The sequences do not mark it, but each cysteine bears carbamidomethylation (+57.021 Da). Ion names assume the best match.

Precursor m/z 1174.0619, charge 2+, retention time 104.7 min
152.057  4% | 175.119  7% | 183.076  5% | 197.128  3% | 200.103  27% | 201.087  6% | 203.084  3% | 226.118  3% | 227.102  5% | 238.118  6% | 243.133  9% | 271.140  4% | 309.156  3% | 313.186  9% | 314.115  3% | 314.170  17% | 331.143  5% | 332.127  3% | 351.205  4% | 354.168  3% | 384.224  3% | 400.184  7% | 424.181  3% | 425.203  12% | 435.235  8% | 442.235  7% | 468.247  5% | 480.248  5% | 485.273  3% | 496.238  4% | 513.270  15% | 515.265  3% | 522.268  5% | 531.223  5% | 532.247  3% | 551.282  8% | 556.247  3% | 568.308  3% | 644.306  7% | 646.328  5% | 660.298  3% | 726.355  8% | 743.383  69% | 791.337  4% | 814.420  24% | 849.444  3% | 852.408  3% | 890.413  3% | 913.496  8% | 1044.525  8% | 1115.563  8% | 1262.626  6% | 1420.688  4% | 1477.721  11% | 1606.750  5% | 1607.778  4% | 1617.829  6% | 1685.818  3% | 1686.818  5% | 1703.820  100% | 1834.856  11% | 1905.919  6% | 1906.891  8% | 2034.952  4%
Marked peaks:
- y16, 1703.820
- y6, 743.383
- b2, 200.103
- y7, 814.420
- internal IEA, 314.170
- b5, 513.270
- b4-NH3, 425.203
- y17, 1834.856
- y14, 1477.721
- b3, 313.186
- internal IE, 243.133
- y8, 913.496
- y6-NH3, 726.355
- y9, 1044.525
- y3, 435.235
- y10, 1115.563
- y1, 175.119
- b4, 442.235
- b6, 644.306
- y18, 1905.919
- internal EA, 201.087
- y11, 1262.626
- b2-NH3, 183.076
- y5, 646.328
- y16-H2O 13C, 1686.818
- y15, 1606.750
- internal PE, 227.102
- b5-NH3, 496.238
- y13, 1420.688
- y19, 2034.952
- internal EAM, 332.127
- internal EAM-H2O, 314.115
- internal PPN, 309.156
- y16-H2O, 1685.818
- internal AM, 203.084
- y4-NH3, 532.247
- y16++, 852.408
- a5, 485.273
Assignment: AQIEAMPEGGTFAMVAPPNPYR
Confidence: near certain
Alternative assignments: nothing close
Chemical formula: C104H159N27O31S2
Share of listed intensity explained: 80%
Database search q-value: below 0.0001
Protein's organism: Ruegeria pomeroyi

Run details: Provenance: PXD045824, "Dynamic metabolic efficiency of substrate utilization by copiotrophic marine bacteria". The study's record names Alteromonas macleodii and Ruegeria pomeroyi DSS-3. The sample: strain: DSS-3; material: cells; medium: glucose + acetate. Cleavage enzyme: trypsin. Measurements were performed with Orbitrap Fusion as the instrument.